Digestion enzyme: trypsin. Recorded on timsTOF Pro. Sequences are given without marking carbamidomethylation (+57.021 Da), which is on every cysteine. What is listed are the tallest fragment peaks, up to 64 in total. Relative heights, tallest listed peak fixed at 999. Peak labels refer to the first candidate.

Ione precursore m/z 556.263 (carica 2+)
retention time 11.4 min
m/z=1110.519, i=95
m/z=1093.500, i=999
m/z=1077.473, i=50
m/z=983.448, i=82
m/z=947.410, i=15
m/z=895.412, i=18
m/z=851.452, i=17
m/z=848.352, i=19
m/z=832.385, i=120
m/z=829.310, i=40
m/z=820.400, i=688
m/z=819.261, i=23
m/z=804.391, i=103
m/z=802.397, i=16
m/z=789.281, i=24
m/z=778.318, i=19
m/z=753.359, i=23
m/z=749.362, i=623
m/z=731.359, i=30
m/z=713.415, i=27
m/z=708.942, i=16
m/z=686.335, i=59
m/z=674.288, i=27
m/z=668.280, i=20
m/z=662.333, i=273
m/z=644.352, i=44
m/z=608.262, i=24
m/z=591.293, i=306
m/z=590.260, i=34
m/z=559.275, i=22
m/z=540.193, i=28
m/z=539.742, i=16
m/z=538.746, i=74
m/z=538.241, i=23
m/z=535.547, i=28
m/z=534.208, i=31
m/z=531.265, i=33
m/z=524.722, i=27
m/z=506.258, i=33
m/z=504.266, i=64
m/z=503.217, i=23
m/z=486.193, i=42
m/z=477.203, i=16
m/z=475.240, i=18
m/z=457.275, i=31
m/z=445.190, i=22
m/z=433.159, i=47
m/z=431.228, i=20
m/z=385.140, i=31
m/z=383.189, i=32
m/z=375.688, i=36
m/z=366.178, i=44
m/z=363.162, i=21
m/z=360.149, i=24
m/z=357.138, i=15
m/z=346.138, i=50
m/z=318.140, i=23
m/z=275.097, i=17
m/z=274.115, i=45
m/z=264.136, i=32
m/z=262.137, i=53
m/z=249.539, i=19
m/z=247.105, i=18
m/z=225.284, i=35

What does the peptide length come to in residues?
It contains 10 residues.

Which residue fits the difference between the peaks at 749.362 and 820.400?
Here the gap is 71.038, a match for alanine (A) with its residue mass of 71.037.

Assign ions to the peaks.
262.137: y2; 264.136: a2; 274.115: b2-H2O; 275.097: b2-NH3; 346.138: b3-NH3; 363.162: b3; 366.178: y7-H2O^2; 445.190: int SLED; 503.217: b5-H2O; 504.266: y4; 590.260: b6-H2O; 591.293: y5; 608.262: b6; 662.333: y6; 731.359: y7-H2O; 749.362: y7; 802.397: y8-H2O; 820.400: y8; 832.385: b8-H2O; 947.410: b9-H2O; 983.448: y9

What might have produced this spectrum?
QYASASLEDK 99%

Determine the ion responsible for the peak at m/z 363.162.
The signal at m/z 363.162 corresponds to b3, namely the first 3 residues (QYA), charge 1+.